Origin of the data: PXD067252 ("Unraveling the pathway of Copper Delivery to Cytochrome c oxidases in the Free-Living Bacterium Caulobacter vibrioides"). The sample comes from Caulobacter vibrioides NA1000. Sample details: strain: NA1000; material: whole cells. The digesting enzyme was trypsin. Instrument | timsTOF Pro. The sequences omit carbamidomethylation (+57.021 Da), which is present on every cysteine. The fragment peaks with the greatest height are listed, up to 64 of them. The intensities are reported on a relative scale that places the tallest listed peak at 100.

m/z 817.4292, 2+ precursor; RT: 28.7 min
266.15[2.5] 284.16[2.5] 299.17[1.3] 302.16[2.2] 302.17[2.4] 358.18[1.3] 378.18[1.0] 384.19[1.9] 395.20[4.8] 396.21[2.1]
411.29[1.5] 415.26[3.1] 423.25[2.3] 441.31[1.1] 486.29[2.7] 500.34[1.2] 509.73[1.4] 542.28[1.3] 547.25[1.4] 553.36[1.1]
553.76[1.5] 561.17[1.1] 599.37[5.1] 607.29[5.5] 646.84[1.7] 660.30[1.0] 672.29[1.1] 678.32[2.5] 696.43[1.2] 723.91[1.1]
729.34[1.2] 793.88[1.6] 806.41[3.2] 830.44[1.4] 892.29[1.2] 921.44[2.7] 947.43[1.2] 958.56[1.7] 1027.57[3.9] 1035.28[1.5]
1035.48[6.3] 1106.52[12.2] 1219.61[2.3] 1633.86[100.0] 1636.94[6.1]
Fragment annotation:
  395.20 y3
  607.29 y5
  678.32 y6
  806.41 y7
  921.44 y8
  1035.48 y9
  1106.52 y10
  553.76 y10(2+)
  1219.61 y11
  302.17 b3
  415.26 b4
  599.37 b6
  1027.57 b10
  378.18 y3-17
  509.73 y9-17(2+)
  284.16 b3-18
  1633.86 precursor
  299.17 internal-LAN
  411.29 internal-LILA
Candidate: STLILANDKAPN[+0.9840]GYR (confidence 98%)
Calculated monoisotopic mass: 1632.8471 Da
Mass error: -2.0 ppm
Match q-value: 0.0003
Source protein: Exported protein (CCNA_01521, A0A0H3C6U0)
Residues: 212-226
Measured neutral mass: 1632.844 Da